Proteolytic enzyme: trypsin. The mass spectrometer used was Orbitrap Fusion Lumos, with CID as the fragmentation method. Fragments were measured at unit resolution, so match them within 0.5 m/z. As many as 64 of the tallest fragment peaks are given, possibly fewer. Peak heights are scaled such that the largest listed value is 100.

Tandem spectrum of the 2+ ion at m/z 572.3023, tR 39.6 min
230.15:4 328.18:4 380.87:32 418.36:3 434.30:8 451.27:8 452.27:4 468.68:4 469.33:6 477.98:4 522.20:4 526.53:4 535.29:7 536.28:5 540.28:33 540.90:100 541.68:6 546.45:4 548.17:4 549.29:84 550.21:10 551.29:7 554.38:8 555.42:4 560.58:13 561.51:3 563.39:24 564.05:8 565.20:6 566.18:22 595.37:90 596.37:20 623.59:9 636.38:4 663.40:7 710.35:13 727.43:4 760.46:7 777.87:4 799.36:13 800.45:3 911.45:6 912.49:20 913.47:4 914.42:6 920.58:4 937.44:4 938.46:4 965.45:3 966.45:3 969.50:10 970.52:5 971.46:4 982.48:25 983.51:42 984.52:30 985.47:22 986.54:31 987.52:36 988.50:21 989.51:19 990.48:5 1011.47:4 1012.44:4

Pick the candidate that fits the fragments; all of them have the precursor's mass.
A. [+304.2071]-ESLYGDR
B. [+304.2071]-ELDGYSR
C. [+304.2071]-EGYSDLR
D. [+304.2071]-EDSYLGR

D, sequence [+304.2071]-EDSYLGR.

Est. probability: 99%
Assignments:
328.18: y3-NH3
434.30: b1
549.29: b2
550.21: b2 iso1
563.39: precursor-H2O++
595.37: y5
596.37: y5 iso1
636.38: b3
710.35: y6
799.36: b4
800.45: b4 iso1
912.49: b5
913.47: b5 iso1
969.50: b6
970.52: b6 iso1